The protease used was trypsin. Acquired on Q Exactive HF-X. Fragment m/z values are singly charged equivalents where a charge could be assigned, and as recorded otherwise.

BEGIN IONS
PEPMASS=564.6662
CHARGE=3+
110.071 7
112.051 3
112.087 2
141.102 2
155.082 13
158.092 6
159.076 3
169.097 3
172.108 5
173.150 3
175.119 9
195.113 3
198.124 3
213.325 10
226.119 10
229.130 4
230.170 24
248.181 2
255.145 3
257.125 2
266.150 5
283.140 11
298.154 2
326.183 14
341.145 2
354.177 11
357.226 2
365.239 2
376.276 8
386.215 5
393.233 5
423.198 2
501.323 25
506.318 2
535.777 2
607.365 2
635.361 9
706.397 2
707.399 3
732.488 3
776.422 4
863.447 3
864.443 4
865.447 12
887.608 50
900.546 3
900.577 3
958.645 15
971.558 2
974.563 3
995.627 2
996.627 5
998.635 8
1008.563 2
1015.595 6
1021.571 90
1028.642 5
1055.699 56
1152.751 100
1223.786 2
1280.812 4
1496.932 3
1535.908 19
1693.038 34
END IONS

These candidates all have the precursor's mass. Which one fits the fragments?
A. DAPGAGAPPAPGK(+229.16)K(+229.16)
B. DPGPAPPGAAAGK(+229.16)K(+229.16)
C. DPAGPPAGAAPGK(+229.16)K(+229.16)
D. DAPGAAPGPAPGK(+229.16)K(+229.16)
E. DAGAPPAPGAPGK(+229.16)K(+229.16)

Answer: A
b and y ions matched to peaks: 8 for A, 1 for B, 4 for C, 6 for D and 4 for E.

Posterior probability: 99%
Marked peaks: 376.276 y_1, 887.608 y_4, 958.645 y_5, 1055.699 y_6, 1152.751 y_7, 1223.786 y_8, 1280.812 y_9, 341.145 b_4, 159.076 a_2, 226.119 internal-APG, 257.125 internal-GAGA, 266.150 internal-APP, 283.140 internal-PGAG, 354.177 internal-PGAGA, 230.170 cleaved tag